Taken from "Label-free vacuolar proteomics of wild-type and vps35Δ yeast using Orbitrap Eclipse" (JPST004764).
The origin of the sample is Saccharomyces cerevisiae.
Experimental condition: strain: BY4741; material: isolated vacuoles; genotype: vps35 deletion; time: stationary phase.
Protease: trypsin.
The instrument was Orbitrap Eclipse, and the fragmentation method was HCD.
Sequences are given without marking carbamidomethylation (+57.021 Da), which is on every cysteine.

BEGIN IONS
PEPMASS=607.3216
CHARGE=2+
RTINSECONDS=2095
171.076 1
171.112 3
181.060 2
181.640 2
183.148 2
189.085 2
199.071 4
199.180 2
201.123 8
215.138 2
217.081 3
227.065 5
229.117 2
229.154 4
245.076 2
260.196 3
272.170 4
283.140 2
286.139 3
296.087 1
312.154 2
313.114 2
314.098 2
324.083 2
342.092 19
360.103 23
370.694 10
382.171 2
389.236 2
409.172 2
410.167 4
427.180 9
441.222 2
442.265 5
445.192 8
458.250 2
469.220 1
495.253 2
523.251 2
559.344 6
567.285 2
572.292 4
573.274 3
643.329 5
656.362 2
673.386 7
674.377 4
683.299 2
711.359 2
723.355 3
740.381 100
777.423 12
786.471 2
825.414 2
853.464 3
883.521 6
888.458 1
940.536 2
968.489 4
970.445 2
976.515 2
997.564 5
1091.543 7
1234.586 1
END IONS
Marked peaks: y6 at 673.386; y5 at 559.344; y8 at 883.521; y10 at 997.564; y8^2 at 442.265; b5-H2O at 410.167; b2-H2O at 199.071; b2 at 217.081; y2 at 260.196; y7 at 786.471; b6-H2O at 523.251; y3 at 389.236; b4-H2O at 313.114; y9 at 940.536; y6-NH3 at 656.362; b9 at 825.414; a2 at 189.085
Proposed peptides:
- ESGGPLNGIEIK 0.99
Calculated mass: 1212.6350 Da | Intensity explained: 17% | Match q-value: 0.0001 | Neutral mass: 1212.629 Da | Residues whose order the peaks leave open: E1-S2, G8-I9, I11-K12
Likely co-fragmented peptide: EDDIPANWPR [z=2] - b2 at 245.076; y2 at 272.170; b3 at 360.103; y3 at 458.250; y4 at 572.292; y5 at 643.329; y6 at 740.381; y7 at 853.464; y8 at 968.489